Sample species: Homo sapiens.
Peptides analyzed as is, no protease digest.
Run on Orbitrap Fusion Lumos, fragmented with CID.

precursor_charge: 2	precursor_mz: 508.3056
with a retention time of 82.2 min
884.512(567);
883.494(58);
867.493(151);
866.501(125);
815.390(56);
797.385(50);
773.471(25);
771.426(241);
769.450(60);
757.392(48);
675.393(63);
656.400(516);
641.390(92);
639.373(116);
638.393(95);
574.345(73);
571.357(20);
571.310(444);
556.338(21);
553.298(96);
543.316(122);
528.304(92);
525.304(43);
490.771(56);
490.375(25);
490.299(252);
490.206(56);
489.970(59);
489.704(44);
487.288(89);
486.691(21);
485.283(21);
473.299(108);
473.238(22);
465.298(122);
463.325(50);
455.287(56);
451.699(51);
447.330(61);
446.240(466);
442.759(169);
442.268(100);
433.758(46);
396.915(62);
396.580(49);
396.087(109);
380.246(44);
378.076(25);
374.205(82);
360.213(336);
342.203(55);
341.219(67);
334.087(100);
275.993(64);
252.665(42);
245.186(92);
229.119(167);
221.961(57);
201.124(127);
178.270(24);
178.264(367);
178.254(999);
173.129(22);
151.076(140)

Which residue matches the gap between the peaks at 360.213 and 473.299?
Between the peaks lies a gap of 113.086, matching leucine or isoleucine (L/I), for which the residue mass is 113.084.

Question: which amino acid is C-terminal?
That is leucine or isoleucine (L/I).

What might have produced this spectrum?
ILNTTLDLL 0.99

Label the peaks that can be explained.
- b8, 884.512
- b6, 656.400
- y3, 360.213
- b7, 771.426
- b8-NH3, 867.493
- b8-H2O, 866.501
- b5, 543.316
- b6-NH3, 639.373
- y4, 473.299
- b4, 442.268
- b6-H2O, 638.393
- y2, 245.186
- y5, 574.345
- b3, 341.219
- y6, 675.393
- y4-H2O, 455.287
- y3-H2O, 342.203
- b5-H2O, 525.304
- y5-H2O, 556.338

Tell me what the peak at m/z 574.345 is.
The ion at m/z 574.345 is y5, corresponding to the last 5 residues (TLDLL), charge 1+.

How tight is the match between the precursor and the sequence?
The error is +0.5 ppm, given a calculated m/z of 508.3053.

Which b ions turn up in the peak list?
b3, b4, b5, b6, b7 and b8.